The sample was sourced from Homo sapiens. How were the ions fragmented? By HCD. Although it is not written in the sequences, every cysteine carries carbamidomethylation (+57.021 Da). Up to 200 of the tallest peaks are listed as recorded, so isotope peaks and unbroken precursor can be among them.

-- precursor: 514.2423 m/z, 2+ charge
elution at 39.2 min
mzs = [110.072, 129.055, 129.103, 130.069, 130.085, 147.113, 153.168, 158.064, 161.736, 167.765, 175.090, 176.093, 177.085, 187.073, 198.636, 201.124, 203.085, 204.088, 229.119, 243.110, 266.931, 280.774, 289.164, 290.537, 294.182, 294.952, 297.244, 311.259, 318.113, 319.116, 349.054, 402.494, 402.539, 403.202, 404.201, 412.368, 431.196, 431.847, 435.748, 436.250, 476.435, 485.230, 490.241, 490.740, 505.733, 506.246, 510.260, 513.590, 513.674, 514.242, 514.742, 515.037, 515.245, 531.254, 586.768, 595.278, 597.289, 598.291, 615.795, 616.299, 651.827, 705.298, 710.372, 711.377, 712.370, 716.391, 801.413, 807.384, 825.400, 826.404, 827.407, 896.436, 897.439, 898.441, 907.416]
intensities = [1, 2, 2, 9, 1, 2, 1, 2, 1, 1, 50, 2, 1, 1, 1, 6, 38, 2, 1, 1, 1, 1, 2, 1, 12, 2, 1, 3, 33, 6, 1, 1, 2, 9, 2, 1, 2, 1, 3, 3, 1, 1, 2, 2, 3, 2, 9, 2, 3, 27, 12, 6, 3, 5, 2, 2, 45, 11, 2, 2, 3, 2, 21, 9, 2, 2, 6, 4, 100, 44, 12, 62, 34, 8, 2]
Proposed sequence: MADISSEFK
Conf.: firm, 99%
PTMs: none
Theoretical neutral mass: 1026.4692 Da
Precursor error: +0.8 ppm
Bonds covered: 7 of 8
Source protein: Ubiquitin-conjugating enzyme E2 T (UBE2T, Q9NPD8)
Protein positions: 125-133
Measured neutral mass: 1026.470 Da
Peak labels: y1-H2O = 129.103, y1-NH3 = 130.085, y1 = 147.113, a2 = 175.090, a2 isotope = 176.093, internal-AD = 187.073, internal-IS = 201.124, b2 = 203.085, b2 isotope = 204.088, internal-DI = 229.119, y2 = 294.182, b3 = 318.113, b3 isotope = 319.116, a4 = 403.202, b4 = 431.196, parent-NH3++ = 505.733, y4 = 510.260, parent++ = 514.242, parent++ isotope = 514.742, parent++ 2nd isotope = 515.245, y5 = 597.289, y5 isotope = 598.291, y6 = 710.372, y6 isotope = 711.377, y7-H2O = 807.384, y7 = 825.400, y7 isotope = 826.404, y7 2nd isotope = 827.407, y8 = 896.436, y8 isotope = 897.439, y8 2nd isotope = 898.441